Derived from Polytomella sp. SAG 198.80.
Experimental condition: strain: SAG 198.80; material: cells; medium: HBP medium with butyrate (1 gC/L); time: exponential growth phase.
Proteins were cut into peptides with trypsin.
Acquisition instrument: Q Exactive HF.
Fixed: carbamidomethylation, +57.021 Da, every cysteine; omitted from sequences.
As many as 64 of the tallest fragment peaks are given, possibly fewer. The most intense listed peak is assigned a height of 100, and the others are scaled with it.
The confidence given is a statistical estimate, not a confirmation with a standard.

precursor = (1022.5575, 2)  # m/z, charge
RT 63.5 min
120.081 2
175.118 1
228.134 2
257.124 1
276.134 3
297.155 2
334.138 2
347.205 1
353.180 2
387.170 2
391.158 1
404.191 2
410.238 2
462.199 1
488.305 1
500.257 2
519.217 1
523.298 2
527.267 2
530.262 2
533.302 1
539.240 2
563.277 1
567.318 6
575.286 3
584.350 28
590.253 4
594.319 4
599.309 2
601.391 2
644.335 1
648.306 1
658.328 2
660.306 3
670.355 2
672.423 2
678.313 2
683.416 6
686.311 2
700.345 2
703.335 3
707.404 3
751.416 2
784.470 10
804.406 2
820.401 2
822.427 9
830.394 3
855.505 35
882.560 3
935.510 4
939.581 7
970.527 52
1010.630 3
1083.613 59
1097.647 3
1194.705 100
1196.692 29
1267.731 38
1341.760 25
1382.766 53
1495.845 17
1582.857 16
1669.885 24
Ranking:
  VAGFSSLDALIDATVPQAIR (99%)
Modifications: none
Monoisotopic mass: 2043.1001 Da
Bond coverage: 13 of 19
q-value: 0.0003
Protein match: Glycine cleavage system P-protein N-terminal domain-containing protein (PPAR00522_LOCUS19934, A0A7S0VS26)
Stretches of unproven order: V1-G3, F4-S5, P16-I19
Fragment assignments: 175.12 = y1 +R, 584.35 = y5, 683.42 = y6 +V, 784.47 = y7 +T, 855.51 = y8 +A, 970.53 = y9 +D, 1083.61 = y10 +I, 1196.69 = y11 +L, 1267.73 = y12 +A, 1382.77 = y13 +D, 1495.85 = y14 +L, 1582.86 = y15 +S, 228.13 = b3 +VAG, 567.32 = y5-NH3, 533.30 = y10-H2O++, 644.34 = b7-H2O, 830.39 = b9-H2O, 276.13 = int AGF, 297.16 = int PQA, 410.24 = int PQAI, 120.08 = imm F